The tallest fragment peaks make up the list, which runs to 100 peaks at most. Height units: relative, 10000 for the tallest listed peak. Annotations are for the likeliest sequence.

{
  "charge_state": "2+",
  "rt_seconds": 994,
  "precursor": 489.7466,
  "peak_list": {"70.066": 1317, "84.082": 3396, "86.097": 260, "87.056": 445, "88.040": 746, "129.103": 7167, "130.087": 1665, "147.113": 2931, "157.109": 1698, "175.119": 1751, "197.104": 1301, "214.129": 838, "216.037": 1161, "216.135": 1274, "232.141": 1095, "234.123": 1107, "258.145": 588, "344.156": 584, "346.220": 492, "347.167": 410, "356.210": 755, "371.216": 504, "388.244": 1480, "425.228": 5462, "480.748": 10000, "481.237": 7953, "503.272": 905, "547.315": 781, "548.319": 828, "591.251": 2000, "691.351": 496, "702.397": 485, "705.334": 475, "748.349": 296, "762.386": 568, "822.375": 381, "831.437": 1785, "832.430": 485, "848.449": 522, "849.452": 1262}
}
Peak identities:
- y1 +R, 175.119
- y2 +G, 232.141
- y3 +R, 388.244
- y4 +D, 503.272
- b2 +GR, 214.129
- b5 +FDD, 591.251
- y1-H2O, 157.109
- y3-NH3, 371.216
- y6-NH3, 748.349
- b2-NH3, 197.104
- prec-H2O++, 480.748
- prec-NH3++, 481.237
- Imm-D, 88.040
Assignment: GRFDDRGR - 98%
PTMs: none
Chemical formula: C39H63N17O13
Theoretical neutral mass: 977.4791 Da
Mass error: -0.5 ppm
Source protein: ATP-dependent RNA helicase DDX3X (Ddx3x, Q62167)
Protein positions: 94-101
Measured neutral mass: 977.479 Da
Stretches of unproven order: G1-R2, F3-D4

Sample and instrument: The sample was sourced from Mus musculus. Digest: trypsin. MS instrument: Q Exactive HF-X | fragmentation: HCD.